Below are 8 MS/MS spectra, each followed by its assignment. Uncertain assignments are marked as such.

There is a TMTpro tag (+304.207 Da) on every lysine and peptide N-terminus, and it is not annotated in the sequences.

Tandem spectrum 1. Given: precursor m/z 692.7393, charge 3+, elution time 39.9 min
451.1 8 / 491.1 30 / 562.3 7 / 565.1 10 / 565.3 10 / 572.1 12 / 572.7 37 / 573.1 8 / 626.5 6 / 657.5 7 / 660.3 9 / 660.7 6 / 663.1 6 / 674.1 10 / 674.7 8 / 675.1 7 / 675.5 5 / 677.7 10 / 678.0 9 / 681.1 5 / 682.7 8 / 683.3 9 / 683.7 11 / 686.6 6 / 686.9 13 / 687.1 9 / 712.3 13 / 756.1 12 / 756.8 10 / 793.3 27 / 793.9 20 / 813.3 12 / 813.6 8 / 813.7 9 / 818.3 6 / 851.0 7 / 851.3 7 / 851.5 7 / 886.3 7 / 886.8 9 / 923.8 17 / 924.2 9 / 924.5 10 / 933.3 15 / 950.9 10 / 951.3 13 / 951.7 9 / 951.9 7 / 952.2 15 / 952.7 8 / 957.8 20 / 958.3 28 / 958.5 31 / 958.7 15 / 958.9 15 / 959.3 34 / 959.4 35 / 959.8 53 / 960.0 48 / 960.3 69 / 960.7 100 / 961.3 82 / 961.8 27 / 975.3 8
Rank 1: ADAQQNKFNK, 0.90
Fragment ions: 451.1 y1 | 491.1 b2 | 562.3 b3 | 565.3 y2 | 686.9 precursor-18^3 | 712.3 y3 | 793.9 y8^2 | 813.7 b9^2 | 818.3 b5 | 851.3 y9^2

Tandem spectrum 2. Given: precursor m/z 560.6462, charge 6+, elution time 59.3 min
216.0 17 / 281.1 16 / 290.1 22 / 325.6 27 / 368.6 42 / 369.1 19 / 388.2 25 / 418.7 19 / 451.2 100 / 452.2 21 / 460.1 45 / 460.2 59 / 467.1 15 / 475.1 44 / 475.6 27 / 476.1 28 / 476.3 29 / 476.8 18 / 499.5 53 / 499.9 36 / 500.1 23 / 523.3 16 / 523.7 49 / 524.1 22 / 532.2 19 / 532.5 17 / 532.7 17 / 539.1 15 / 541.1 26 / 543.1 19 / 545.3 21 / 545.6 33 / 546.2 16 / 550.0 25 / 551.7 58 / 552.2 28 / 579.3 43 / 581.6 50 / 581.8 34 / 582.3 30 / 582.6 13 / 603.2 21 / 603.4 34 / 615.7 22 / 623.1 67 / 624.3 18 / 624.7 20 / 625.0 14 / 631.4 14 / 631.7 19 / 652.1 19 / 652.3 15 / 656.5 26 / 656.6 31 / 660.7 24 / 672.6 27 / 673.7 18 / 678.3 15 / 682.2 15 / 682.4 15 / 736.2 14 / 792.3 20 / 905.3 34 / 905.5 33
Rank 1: NGFIQSLKDDPSQSANVLGEAQK, 0.90
Fragment ions: 290.1 y2^2 | 325.6 y3^2 | 418.7 y5^2 | 451.2 y1 | 452.2 y1 13C | 579.3 y2 | 581.8 y8^2 | 623.1 b3 | 624.3 b3 13C

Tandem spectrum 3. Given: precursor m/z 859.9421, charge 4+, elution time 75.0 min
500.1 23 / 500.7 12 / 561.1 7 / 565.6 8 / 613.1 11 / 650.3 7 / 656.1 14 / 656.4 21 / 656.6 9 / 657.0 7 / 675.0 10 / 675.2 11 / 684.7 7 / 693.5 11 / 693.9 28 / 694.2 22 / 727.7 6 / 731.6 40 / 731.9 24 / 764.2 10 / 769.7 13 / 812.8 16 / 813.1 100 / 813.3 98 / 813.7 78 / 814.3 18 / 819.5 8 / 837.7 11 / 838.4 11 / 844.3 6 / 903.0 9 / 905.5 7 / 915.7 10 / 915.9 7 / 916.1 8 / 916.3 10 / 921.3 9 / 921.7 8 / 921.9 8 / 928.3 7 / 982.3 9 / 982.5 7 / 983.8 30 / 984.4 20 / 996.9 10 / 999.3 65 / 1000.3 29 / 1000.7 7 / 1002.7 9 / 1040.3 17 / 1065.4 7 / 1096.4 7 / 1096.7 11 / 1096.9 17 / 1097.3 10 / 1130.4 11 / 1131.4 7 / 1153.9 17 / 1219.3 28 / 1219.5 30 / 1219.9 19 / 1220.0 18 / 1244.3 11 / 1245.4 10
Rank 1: FNKDQQSAFYEILNMPNLNEEQR, 0.90
Fragment ions: 561.1 y4 | 675.2 y5 | 984.4 b11^2 | 999.3 y8 | 1000.3 y8 13C | 1097.3 b13^2 | 1130.4 y9 | 1131.4 y9 13C | 1219.9 b15^2 or y20^2

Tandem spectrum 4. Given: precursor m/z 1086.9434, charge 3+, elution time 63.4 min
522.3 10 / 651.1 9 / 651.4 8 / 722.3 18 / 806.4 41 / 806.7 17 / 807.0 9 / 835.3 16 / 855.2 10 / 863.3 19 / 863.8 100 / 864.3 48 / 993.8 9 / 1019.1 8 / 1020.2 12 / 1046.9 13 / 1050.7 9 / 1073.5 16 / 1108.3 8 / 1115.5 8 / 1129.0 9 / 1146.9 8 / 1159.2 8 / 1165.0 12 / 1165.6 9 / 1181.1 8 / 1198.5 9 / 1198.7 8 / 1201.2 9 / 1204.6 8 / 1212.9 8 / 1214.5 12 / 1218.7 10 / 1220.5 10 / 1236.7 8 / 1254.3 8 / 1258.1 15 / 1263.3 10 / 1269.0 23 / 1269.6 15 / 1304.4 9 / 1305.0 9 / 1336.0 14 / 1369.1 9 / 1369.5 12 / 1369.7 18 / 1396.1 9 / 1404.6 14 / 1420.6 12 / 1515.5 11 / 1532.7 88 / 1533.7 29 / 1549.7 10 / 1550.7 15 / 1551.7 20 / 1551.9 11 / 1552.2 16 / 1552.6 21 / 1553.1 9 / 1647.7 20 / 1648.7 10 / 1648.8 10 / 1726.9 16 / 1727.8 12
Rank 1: NGFIQSLKDDPSQSANLLAEAK, 0.90
Fragment ions: 522.3 y2 | 651.4 y3 | 722.3 y4 | 806.4 b9^2 | 835.3 y5 | 863.8 b10^2 | 864.3 b5 | 1020.2 b13^2 | 1115.5 y8-18 | 1198.5 y17^2 | 1212.9 b17^2 | 1220.5 y9 | 1269.0 b18^2 | 1305.0 b19^2 | 1369.5 b20^2 | 1404.6 b21^2 | 1420.6 y21^2 | 1532.7 y12 | 1533.7 y12 13C | 1647.7 y13 | 1648.7 y13 13C | 1726.9 b10 | 1727.8 b10 13C

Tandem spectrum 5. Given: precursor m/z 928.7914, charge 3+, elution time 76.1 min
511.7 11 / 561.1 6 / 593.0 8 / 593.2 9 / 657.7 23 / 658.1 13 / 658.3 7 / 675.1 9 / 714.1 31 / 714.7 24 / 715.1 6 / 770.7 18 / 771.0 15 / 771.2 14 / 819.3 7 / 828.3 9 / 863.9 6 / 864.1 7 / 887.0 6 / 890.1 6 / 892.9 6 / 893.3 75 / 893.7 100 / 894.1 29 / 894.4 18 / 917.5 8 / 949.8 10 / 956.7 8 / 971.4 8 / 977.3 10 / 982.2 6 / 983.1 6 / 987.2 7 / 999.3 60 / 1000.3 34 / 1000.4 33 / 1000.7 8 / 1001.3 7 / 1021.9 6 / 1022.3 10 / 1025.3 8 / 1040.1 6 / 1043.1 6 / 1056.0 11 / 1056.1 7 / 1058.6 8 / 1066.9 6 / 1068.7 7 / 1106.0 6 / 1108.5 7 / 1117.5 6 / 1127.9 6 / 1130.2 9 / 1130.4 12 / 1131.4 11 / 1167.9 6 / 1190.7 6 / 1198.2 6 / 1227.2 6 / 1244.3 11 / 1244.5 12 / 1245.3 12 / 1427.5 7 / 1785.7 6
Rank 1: EQQNAFYEILNMPNLNEEQR, 0.90
Fragment ions: 511.7 b6^2 | 561.1 y4 | 593.2 b7^2 | 657.7 b8^2 | 675.1 y5 | 714.1 b9^2 | 770.7 b10^2 | 828.3 b11^2 | 893.7 b12^2 | 999.3 y8 | 1000.3 y8 13C | 1022.3 b6 | 1056.0 b15^2 | 1130.4 y9 | 1244.5 y10 | 1427.5 b9 | 1785.7 b12

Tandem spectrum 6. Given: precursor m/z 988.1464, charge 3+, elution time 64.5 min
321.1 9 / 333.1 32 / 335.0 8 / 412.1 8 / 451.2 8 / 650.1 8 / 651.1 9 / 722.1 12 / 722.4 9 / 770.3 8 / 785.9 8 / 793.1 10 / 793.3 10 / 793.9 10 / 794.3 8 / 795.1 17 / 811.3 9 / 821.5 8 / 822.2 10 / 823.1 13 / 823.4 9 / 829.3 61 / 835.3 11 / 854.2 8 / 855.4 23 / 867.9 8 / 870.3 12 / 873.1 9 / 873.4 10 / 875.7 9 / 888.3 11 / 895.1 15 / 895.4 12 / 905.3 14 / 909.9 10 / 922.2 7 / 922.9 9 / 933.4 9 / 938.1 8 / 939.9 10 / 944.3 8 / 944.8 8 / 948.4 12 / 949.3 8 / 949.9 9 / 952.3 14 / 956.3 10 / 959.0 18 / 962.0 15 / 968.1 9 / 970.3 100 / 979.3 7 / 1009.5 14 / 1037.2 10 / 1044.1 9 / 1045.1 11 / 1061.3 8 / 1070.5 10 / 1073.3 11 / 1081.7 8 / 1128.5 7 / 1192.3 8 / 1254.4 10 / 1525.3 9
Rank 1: unknown

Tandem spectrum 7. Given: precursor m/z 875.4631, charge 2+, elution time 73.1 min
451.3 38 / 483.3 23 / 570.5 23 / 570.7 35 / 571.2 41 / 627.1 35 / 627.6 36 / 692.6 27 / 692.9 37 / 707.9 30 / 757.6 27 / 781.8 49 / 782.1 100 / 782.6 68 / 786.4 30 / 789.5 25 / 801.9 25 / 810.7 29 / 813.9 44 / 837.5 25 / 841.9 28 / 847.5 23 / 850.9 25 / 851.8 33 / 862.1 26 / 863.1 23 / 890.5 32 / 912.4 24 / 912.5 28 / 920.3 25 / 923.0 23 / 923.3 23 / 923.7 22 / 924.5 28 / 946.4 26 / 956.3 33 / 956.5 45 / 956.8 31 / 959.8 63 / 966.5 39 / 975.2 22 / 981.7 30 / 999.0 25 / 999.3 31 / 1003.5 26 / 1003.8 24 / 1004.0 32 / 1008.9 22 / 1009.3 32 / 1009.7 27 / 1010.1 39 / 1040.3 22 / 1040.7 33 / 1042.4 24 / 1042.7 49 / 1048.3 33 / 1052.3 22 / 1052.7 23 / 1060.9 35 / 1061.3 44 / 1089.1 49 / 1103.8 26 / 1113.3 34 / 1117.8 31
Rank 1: no confident match

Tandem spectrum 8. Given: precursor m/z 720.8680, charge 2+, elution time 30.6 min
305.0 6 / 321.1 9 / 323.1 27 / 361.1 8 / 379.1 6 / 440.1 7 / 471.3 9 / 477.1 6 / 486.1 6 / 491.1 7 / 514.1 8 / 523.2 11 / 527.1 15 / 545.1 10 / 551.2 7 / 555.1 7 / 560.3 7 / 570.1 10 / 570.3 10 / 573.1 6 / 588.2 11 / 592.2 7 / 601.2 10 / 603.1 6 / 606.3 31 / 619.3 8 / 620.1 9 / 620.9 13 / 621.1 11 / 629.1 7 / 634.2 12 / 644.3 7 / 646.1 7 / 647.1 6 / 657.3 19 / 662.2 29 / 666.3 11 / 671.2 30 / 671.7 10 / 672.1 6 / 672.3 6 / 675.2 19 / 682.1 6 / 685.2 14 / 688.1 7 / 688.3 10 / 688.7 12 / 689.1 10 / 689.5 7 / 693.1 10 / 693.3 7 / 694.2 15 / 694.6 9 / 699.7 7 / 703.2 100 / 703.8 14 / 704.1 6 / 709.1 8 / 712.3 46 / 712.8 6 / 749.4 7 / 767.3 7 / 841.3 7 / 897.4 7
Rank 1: no reliable match

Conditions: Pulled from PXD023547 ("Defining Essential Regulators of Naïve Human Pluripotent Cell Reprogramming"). This one is from Homo sapiens. Conditions of this sample: material: pluripotent stem cell chromatin; extract: anti-PCGF3+5 chromatin immunoprecipitation (RIME). The protease used was trypsin. Instrument: Orbitrap Fusion Lumos; fragmentation: CID. Fragments were measured at unit resolution, so match them within 0.5 m/z.